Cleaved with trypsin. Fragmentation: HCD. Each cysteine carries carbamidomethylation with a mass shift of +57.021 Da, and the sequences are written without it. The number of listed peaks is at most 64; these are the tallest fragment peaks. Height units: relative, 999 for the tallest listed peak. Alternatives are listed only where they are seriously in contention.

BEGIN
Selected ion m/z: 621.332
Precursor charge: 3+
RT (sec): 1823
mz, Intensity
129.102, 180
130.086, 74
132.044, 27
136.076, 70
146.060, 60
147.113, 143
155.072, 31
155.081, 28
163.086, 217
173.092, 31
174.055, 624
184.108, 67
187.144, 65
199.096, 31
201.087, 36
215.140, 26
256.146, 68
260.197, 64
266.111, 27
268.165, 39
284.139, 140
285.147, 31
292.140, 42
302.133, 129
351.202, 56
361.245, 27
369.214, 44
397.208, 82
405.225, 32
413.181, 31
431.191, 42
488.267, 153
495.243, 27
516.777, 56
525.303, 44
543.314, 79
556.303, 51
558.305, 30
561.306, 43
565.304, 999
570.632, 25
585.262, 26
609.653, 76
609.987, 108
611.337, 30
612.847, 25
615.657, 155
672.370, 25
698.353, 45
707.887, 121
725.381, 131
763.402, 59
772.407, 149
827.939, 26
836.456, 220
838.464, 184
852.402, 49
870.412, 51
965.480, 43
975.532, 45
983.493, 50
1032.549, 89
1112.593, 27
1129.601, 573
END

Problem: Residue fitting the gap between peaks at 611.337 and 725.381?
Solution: The observed gap, 114.044, agrees with the residue mass of asparagine (N), 114.043.

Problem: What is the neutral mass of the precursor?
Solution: Evaluating 3 × (m/z − 1.00728) gives 1860.974 Da.

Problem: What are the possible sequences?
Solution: W[Trp->Kynurenin]KEATIPGHLNSYTIK - probable

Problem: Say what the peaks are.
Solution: 565.304 (y10++), 1129.601 (y10+), 836.456 (y15++), 163.086 (a1+), 838.464 (y7+), 129.102 (y1-H2O+), 615.657 (prec-NH3+++), 488.267 (y8++), 772.407 (y14++), 147.113 (y1+), 725.381 (y6+), 302.133 (internal EAT), 707.887 (y13++), 1032.549 (y9+), 130.086 (y1-NH3+), 136.076 (immonium Y), 187.144 (internal TI-CO), 260.197 (y2+), 763.402 (y14-H2O++), 516.777 (y9++), 556.303 (y10-H2O++), 975.532 (y8+), 369.214 (internal TIPG), 292.140 (internal PGH), 431.191 (b3-NH3+), 268.165 (internal IPG), 201.087 (internal EA), 405.225 (internal IPGH), 173.092 (internal AT), 611.337 (y5+), 155.081 (internal PG), 361.245 (y3+), 827.939 (y15-NH3++), 215.140 (internal TI), 612.847 (y11-H2O++), 672.370 (y12++)

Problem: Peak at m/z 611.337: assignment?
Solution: m/z 611.337: y5+, the last 5 residues (SYTIK), charge 1+.

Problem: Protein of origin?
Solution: Fibronectin (FN1, P02751), residues 654 to 669.

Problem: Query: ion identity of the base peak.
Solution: The ion at m/z 565.304 is y10++, corresponding to the last 10 residues (PGHLNSYTIK), charge 2+.